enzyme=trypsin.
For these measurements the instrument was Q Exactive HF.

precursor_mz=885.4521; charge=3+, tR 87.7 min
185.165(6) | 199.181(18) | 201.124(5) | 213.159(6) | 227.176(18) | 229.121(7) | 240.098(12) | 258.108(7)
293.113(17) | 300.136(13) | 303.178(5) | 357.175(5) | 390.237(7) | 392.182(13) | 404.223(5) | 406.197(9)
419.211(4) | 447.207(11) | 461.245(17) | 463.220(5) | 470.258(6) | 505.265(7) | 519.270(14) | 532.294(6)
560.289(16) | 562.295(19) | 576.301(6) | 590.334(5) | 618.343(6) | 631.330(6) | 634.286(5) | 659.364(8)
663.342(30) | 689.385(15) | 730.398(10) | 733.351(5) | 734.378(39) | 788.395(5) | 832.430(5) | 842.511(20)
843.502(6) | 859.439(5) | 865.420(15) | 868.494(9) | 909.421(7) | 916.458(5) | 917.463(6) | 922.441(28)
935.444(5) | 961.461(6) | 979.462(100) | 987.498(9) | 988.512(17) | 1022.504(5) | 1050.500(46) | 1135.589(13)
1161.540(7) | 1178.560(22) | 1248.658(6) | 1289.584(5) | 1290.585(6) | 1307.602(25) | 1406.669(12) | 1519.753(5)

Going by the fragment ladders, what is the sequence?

The precursor m/z of 885.4521 at charge 3+ translates to a neutral mass of 2653.334 Da.

The y series is read from the C-terminus and starts from water plus a proton (19.018):
y2 303.178: +284.160 = a gap, perhaps Q + R
y3 404.223: +101.045 = T
y4 461.245: +57.022 = G
y5 562.295: +101.050 = T
y6 663.342: +101.047 = T
y7 734.378: +71.036 = A
y8 865.420: +131.042 = M
y9 922.441: +57.021 = G
y10 979.462: +57.021 = G
y11 1050.500: +71.038 = A
y12 1178.560: +128.060 = Q
y13 1307.602: +129.042 = E
y14 1406.669: +99.067 = V
y15 1519.753: +113.084 = L/I
End of the y ladder to MH+: 1134.59 = a gap of unknown composition

For the b series, read from the N-terminus and start from a proton (1.007):
b2 227.176: +226.169 = tentatively L/I + L/I
b3 390.237: +163.061 = Y
b5 618.343: +228.106 = a gap, perhaps D + L/I, or E + V, or M + P
b6 689.385: +71.042 = A
b 988.512: +299.127 = a gap of unknown composition
b 1135.589: +147.077 = F
b 1248.658: +113.069 = L/I

Combined: [226.169]Y[228.106]A[299.127]FLVEQAGGMATTGT[284.160]. These steps give only the mass of each gap. Each L may be isoleucine.

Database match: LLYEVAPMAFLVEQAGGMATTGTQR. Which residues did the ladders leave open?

Gap 226.169 -> LL (226.168)
Gap 228.106 -> EV (228.111)
Gap 299.127 -> PMA (299.130)
Gap 284.160 -> QR (284.160)
Total: 2653.324 Da calculated, 2653.334 Da from the precursor.

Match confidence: 0.99
Peak identities:
185.17	int. LV-CO
199.18	a2
213.16	int. LV
227.18	b2
240.10	int. EQ-H2O
258.11	int. EQ
293.11	int. YE
300.14	int. APM
303.18	y2
357.18	int. VEQ
390.24	b3
392.18	int. YEV
404.22	y3
406.20	int. LYE
447.21	int. PMAF
461.25	y4
463.22	int. YEVA
470.26	int. LVEQ
505.27	int. LYEV
560.29	int. PMAFL
562.30	y5
618.34	b5
663.34	y6
689.39	b6
734.38	y7
865.42	y8
922.44	y9
961.46	y10-H2O
979.46	y10
988.51	b9
1050.50	y11
1135.59	b10
1161.54	y12-NH3
1178.56	y12
1248.66	b11
1289.58	y13-H2O
1290.59	y13-NH3
1307.60	y13
1406.67	y14
1519.75	y15